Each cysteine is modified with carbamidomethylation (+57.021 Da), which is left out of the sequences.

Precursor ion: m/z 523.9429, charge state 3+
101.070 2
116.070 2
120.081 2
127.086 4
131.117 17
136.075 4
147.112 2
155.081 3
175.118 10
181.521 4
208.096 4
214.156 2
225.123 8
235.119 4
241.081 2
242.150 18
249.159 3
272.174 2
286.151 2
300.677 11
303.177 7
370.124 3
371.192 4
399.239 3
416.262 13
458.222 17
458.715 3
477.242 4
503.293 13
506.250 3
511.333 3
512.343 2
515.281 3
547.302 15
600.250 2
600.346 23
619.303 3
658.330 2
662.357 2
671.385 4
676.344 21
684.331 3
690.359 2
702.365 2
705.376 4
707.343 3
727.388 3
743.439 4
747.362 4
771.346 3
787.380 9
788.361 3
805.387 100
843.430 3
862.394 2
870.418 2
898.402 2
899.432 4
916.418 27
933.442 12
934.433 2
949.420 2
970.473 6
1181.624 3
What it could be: {"GPPHPLQGDAPSAAVR": 0.99}
Modified residues: none
Calculated monoisotopic mass: 1568.8059 Da
Matched intensity: 28%
Bonds covered: 8 of 15
Protein match: ENTH domain-containing protein (TGME49_301410, A0A125YS91)
Location: 122-137
Protein's organism: Toxoplasma gondii
Assignments:
101.070 2 immonium Q
116.070 2 unassigned
120.081 2 unassigned
127.086 4 a2
131.117 17 unassigned
136.075 4 unassigned
147.112 2 unassigned
155.081 3 b2
175.118 10 y1
181.521 4 unassigned
208.096 4 unassigned
214.156 2 unassigned
225.123 8 unassigned
235.119 4 unassigned
241.081 2 unassigned
242.150 18 internal-AAV
249.159 3 unassigned
272.174 2 unassigned
286.151 2 unassigned
300.677 11 y6²⁺
303.177 7 unassigned
370.124 3 unassigned
371.192 4 unassigned
399.239 3 y4-NH3
416.262 13 y4
458.222 17 unassigned
458.715 3 unassigned
477.242 4 y10-H2O²⁺
503.293 13 y5
506.250 3 unassigned
511.333 3 unassigned
512.343 2 unassigned
515.281 3 unassigned
547.302 15 unassigned
600.250 2 unassigned
600.346 23 y6
619.303 3 unassigned
658.330 2 unassigned
662.357 2 unassigned
671.385 4 y7
676.344 21 unassigned
684.331 3 unassigned
690.359 2 unassigned
702.365 2 unassigned
705.376 4 unassigned
707.343 3 unassigned
727.388 3 b7
743.439 4 unassigned
747.362 4 unassigned
771.346 3 unassigned
787.380 9 unassigned
788.361 3 unassigned
805.387 100 unassigned
843.430 3 y9
862.394 2 unassigned
870.418 2 unassigned
898.402 2 unassigned
899.432 4 b9
916.418 27 unassigned
933.442 12 unassigned
934.433 2 unassigned
949.420 2 unassigned
970.473 6 b10
1181.624 3 y12

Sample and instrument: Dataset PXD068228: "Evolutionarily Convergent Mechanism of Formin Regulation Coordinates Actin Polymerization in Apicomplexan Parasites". The sample originates from Toxoplasma gondii ME49. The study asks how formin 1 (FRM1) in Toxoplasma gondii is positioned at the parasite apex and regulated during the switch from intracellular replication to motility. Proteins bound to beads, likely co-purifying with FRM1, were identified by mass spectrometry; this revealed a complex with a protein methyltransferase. Experimental condition: strain: ME49; extract: in-gel tryptic digest. Proteins were subjected to digestion with trypsin. Tandem mass spectra were obtained on Orbitrap Eclipse.